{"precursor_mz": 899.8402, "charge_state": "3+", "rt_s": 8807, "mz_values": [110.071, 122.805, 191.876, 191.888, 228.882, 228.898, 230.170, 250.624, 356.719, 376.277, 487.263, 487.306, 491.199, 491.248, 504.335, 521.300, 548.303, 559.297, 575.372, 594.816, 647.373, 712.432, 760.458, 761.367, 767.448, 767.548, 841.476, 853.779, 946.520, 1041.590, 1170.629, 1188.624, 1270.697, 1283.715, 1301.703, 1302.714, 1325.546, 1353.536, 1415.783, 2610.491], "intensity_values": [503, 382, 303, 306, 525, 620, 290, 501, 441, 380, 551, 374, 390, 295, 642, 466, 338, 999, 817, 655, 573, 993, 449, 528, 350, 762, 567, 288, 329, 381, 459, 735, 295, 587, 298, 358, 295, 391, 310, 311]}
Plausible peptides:
* [+229.1629]-NGFVLGEGGGALILESLEHAQK[+229.1629] - very high
PTMs: a TMT 6/10/11-plex tag on the N-terminus and a TMT 6/10/11-plex tag on K22
Chemical formula: C115[13C]8H199N29[15N]2O36
Theoretical neutral mass: 2696.4903 Da
Explained intensity: 52%
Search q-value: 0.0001
Stretches of unproven order: N1-F3, G6-E7, G8-A11, S16-L17
Identified fragments: imm H 110.071, whole tag 230.170, y(4)++ 356.719, y(1) 376.277, y(2)-NH3 487.306, y(2) 504.335, y(7)++ 521.300, b(3) 548.303, y(3) 575.372, b(4) 647.373, y(4) 712.432, b(5) 760.458, y(5) 841.476, b(7) 946.520, y(7) 1041.590, y(8) 1170.629, b(11) 1188.624, y(9) 1283.715, b(12) 1301.703, b(12) 13C 1302.714

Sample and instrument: The origin of the sample is Lacticaseibacillus rhamnosus. Sample conditions: strain: BS-Pro-8 (KCTC 15876BP); material: bacterial vesicles (extracellular vesicles and cell-derived vesicles, pooled); method: TMT 6-plex, nano-LC C18, Orbitrap Exploris 480; tmt channels: extracellular vesicles and cell-derived vesicles. Protease used: trypsin. Peptide fragmentation: HCD.